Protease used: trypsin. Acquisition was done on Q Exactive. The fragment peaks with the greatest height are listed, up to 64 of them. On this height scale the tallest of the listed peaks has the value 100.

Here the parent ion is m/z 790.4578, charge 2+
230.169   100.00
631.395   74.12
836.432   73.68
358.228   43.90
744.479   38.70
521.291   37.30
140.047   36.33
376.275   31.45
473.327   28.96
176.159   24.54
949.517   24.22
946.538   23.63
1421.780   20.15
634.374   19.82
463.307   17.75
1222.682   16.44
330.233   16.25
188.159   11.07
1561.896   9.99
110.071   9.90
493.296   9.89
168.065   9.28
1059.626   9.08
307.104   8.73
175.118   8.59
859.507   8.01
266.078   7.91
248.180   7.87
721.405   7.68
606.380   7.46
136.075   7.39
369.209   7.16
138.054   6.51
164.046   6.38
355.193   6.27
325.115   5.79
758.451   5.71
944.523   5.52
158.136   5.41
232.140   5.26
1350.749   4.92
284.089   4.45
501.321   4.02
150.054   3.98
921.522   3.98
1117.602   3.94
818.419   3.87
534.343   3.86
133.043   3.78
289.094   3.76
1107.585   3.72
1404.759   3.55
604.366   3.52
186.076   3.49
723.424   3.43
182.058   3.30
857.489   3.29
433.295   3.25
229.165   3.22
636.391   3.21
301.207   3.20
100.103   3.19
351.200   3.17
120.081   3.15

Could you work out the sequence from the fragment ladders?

The precursor, m/z 790.4578 with charge state 2+, has neutral mass 1578.901 Da.

Start at 19.018 (water plus a proton) and follow the y series from the C-terminus:
y1 376.275: +357.257 = K(+229.16)
y2 463.307: +87.032 = S
y3 534.343: +71.036 = A
y4 631.395: +97.052 = P
y5 744.479: +113.084 = L/I
y6 859.507: +115.028 = D
y7 946.538: +87.031 = S
y8 1059.626: +113.088 = L/I
y9 1222.682: +163.056 = Y
From the end of the y ladder to the whole peptide (MH+): 357.23 = Q with the terminal +229.16

The b-ion series, read from the N-terminus, with a start of 1.007 (one proton):
b1 358.228: +357.221 = Q with the terminal +229.16
b2 521.291: +163.063 = Y
b3 634.374: +113.083 = L/I
b4 721.405: +87.031 = S
b5 836.432: +115.027 = D
b6 949.517: +113.085 = L/I
b8 1117.602: +168.085 = a gap that could be A + P
Subtract the last b ion from the whole peptide (MH+, less water): 444.30 = a gap that could be K(+229.16) + S

The peptide comes out as [TMT6plex]-QYISDLPASK[TMT6plex], calculated mass 1578.902 Da. These steps cannot tell L from I.

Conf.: almost certain
Labelled peaks:
Y immonium: 136.075
tag ion: 230.169
a1: 330.233
b1: 358.228
int. LPAS: 369.209
y1: 376.275
y2: 463.307
a2: 493.296
b2: 521.291
y3: 534.343
a3: 606.380
y4: 631.395
b3: 634.374
b4: 721.405
y5: 744.479
b5-H2O: 818.419
b5: 836.432
y6: 859.507
a6: 921.522
y7: 946.538
b6: 949.517
y8: 1059.626
b8: 1117.602
y9: 1222.682